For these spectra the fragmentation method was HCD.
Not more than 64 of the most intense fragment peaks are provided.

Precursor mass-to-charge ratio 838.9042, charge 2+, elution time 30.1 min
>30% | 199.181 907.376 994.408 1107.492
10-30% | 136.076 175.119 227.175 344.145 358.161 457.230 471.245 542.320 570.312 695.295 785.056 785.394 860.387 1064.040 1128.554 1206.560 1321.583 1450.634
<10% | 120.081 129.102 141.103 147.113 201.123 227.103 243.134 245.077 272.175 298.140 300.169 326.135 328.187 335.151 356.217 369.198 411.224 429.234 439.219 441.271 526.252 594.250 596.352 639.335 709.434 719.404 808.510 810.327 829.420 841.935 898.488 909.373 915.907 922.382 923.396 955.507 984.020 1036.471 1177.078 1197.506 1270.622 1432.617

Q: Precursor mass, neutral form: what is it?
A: With 1.00728 as the proton mass, (m/z − 1.00728) × 2 = 1675.794 Da.

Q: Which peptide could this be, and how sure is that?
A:
#1 IIEDVLSPDTC[+57.0215]VC[+57.0215]R | very strong, 99%

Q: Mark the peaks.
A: 175.119 = y1+, 199.181 = a2+, 201.123 = internal LS, 227.175 = b2+, 243.134 = internal IE, 245.077 = internal ED, 326.135 = internal EDV-H2O, 328.187 = internal DVL, 335.151 = y2+, 344.145 = internal EDV, 356.217 = b3+, 358.161 = internal IED, 457.230 = internal IEDV, 471.245 = b4+, 542.320 = a5+, 570.312 = b5+, 594.250 = y4+, 695.295 = y5+, 810.327 = y6+, 907.376 = y7+, 994.408 = y8+, 1107.492 = y9+, 1206.560 = y10+, 1321.583 = y11+, 1432.617 = y12-H2O+, 1450.634 = y12+